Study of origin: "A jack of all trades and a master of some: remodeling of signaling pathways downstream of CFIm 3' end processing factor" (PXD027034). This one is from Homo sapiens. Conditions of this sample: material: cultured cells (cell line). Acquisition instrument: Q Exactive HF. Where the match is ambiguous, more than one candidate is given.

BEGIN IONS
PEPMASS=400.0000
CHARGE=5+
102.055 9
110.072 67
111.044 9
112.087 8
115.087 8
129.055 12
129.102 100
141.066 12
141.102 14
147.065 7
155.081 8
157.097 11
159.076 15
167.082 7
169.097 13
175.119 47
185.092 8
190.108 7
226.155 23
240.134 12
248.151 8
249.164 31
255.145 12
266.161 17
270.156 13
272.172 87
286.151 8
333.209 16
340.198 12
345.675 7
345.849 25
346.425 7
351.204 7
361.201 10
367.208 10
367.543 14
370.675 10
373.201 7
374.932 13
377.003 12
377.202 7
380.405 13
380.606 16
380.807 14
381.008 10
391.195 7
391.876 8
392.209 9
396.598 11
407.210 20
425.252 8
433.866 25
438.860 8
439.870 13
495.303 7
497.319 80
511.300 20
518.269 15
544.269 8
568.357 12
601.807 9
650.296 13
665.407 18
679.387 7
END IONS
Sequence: none found